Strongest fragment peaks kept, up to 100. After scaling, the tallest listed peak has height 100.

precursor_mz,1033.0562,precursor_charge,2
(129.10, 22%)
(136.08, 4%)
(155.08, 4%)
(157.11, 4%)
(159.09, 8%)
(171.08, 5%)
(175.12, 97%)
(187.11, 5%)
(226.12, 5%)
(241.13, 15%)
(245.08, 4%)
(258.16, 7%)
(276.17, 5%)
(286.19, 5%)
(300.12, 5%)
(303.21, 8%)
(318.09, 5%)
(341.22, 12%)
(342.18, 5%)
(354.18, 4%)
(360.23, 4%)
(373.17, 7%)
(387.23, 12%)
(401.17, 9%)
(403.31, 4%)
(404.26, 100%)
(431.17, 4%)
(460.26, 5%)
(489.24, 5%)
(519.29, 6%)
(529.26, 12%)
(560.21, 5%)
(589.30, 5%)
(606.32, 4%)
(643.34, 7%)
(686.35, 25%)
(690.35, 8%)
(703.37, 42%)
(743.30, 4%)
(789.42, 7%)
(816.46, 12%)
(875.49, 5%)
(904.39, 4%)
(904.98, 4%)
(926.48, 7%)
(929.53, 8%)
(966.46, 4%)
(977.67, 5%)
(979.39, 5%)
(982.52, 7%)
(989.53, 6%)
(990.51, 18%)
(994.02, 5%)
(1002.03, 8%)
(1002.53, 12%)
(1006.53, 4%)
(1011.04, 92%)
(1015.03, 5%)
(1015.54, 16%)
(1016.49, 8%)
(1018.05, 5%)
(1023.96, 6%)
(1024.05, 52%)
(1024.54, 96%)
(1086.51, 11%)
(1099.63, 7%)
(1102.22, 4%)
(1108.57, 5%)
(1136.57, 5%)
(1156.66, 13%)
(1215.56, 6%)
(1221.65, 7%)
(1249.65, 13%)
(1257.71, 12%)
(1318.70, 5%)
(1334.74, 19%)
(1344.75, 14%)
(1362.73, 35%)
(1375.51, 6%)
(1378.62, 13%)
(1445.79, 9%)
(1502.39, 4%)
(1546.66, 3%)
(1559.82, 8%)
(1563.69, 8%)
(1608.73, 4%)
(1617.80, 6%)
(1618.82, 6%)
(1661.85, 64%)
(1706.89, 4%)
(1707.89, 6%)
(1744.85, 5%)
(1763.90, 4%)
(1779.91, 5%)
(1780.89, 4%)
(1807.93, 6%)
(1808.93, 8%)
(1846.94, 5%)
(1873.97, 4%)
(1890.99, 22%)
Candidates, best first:
1. TRTFNTSTGGLLLPSDTKR - very strong
PTMs: none; Elemental formula: C88H149N27O30; Calculated monoisotopic mass: 2064.0964 Da; Precursor mass error: +0.7 ppm; Explained intensity: 64%; Backbone bonds with an ion: 17 of 18; Protein match: X-ray repair cross-complementing protein 6 (XRCC6, P12956); Residues: 300-318; Taxon: Homo sapiens; Precursor neutral mass: 2064.098 Da
Peak assignments: y1-H2O (157.11), y1 (175.12), b2-NH3 (241.13), b2 (258.16), y2-NH3 (286.19), internal-PSD (300.12), y2 (303.21), internal-GGLL (341.22), b3-NH3 (342.18), y3-NH3 (387.23), internal-PSDT (401.17), y3 (404.26), b4-NH3 (489.24), y4 (519.29), internal-PSDTK (529.26), y5 (606.32), y6-NH3 (686.35), y6 (703.37), y7 (816.46), y8 (929.53), b9 (966.46), y18^2 (982.52), precursor-H2O^2 (1024.05), precursor-NH3^2 (1024.54), y10 (1099.63), a11 (1108.57), b11 (1136.57), y11 (1156.66), b12 (1249.65), y12 (1257.71), a13 (1334.74), y13 (1344.75), b13 (1362.73), y14 (1445.79), y15 (1559.82), b16 (1661.85), y16 (1706.89), y16 M+1 (1707.89), y17 (1807.93), y17 M+1 (1808.93), b18-NH3 (1873.97), b18 (1890.99)

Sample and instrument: Organism of origin: Homo sapiens. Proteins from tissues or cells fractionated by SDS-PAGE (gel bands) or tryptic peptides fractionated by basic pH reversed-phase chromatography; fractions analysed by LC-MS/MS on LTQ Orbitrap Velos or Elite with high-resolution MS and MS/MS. Sample details: clinical group: histologically normal; time: fetal; material: testis; extract: basic reversed-phase peptide fractionation; method: basic reversed-phase fractionation, LTQ Orbitrap Elite; fraction: 28. Protease used: trypsin. Spectra were acquired by HCD fragmentation.